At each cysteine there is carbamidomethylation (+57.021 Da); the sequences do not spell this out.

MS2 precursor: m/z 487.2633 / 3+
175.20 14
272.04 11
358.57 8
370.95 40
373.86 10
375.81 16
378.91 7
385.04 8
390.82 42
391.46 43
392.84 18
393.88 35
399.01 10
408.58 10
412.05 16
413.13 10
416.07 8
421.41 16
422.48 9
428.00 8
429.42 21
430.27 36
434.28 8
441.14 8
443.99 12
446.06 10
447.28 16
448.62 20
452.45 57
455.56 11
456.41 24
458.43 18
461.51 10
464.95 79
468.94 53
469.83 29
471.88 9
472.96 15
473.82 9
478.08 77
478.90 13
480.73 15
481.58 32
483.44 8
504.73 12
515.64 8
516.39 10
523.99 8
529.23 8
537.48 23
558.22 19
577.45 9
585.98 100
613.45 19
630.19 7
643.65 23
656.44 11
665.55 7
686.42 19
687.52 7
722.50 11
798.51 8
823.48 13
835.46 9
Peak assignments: 430.27: y4 | 558.22: y5 | 686.42: y6 | 823.48: y7 | 468.94: y8 2+ | 537.48: y9 2+ | 585.98: y10 2+ | 515.64: b9 2+ | 272.04: b3-H2O | 378.91: b7-H2O 2+ | 175.20: y1 or b2 | 429.42: y11 3+ or b12 3+ | 643.65: y11 2+ or b12 2+ | 481.58: precursor-H2O 3+ | 687.52: y6 M+1
Candidate sequences: {"SSDPHIHKKPTGR": "firm, 99%"}
PTMs: none | Calculated mass: 1458.7692 Da | Mass error: -0.7 ppm | Bond coverage: 7 of 12 | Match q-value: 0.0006 | Source protein: Transmembrane protein 94 isoform X1 (TMEM94, A0A6J0UJ85) | Organism: Pogona vitticeps | Measured neutral mass: 1458.768 Da

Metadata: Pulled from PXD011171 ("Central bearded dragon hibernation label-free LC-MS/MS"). Sample from Pogona vitticeps. Proteins were cut into peptides with trypsin. Acquisition was done on Orbitrap Fusion Lumos. Fragment tolerance: 0.5 m/z.